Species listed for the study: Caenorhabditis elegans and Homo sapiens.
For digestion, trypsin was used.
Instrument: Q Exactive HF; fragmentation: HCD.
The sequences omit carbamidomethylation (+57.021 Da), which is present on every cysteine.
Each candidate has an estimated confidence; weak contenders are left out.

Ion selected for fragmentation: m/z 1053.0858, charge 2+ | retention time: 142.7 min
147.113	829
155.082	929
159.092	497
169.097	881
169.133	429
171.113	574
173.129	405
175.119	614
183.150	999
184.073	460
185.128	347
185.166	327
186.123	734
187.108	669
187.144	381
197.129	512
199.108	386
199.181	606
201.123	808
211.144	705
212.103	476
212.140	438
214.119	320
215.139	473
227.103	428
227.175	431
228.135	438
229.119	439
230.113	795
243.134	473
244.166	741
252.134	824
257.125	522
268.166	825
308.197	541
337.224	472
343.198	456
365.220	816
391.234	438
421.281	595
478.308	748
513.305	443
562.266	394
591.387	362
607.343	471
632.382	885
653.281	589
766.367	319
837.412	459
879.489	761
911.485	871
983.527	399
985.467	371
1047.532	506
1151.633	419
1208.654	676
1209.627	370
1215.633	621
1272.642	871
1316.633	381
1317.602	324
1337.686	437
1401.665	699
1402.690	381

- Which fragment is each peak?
  147.113  y1
653.281  y5
766.367  y6
837.412  y7
1047.532  y9
1215.633  y11
1272.642  y12
911.485  y17++
227.175  b2
478.308  b5
591.387  b6
1151.633  y11-CH4SO
1208.654  y12-CH4SO
879.489  y17-CH4SO++
199.181  a2
252.134  internal-GPP
268.166  internal-LGP
308.197  internal-PPL
365.220  internal-LGPP
421.281  internal-PPLL
607.343  internal-PPLLEG

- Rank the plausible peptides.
  LLGPPLLEGPAPIALTEM[+15.9949]EK
ID confidence: firm, 99%
Close rivals: none close

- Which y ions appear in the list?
  y1, y5, y6, y7, y9, y11, y12 and y17.

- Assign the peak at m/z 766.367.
  m/z 766.367 is assigned as y6, that is, the last 6 residues (LTEMEK), charge 1+.